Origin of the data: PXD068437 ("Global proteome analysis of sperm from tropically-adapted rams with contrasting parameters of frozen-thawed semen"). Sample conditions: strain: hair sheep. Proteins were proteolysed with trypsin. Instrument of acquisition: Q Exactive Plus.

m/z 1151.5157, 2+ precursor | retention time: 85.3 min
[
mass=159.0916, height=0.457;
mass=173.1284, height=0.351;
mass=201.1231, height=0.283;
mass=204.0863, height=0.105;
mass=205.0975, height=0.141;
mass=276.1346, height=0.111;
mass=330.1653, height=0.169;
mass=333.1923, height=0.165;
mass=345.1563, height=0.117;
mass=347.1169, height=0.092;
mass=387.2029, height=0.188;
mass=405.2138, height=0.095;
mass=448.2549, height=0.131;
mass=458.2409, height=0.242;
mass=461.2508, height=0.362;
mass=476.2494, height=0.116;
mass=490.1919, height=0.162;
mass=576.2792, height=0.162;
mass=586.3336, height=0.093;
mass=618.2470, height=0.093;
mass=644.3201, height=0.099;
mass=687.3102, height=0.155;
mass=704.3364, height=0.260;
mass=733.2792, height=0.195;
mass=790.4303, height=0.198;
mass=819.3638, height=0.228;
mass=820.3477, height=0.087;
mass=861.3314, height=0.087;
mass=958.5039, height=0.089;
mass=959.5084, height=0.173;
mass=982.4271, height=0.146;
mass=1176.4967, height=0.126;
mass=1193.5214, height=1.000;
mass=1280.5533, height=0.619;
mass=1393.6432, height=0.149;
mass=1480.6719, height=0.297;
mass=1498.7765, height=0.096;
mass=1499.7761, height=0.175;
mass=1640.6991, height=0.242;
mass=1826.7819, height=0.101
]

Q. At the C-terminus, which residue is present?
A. Lysine, K.

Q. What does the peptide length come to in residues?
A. 20 amino acid residues.

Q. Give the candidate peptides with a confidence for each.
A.
* SIFGAWC(cam)SLSPNYDQDGAWK (0.99)

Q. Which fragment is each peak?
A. 159.09: imm(W), 173.13: a2, 201.12: b2, 205.10: internal-FG, 276.13: internal-FGA, 333.19: y2, 347.12: internal-WC(cam), 387.20: b4-H2O, 405.21: b4, 448.25: a5, 458.24: b5-H2O, 461.25: y4, 476.25: b5, 490.19: internal-PNYD, 576.28: y5, 644.32: b6-H2O, 687.31: y6-NH3, 704.34: y6, 733.28: internal-PNYDQD, 819.36: y7, 982.43: y8, 1176.50: y10-NH3, 1193.52: y10, 1280.55: y11, 1393.64: y12, 1480.67: y13, 1640.70: y14, 1826.78: y15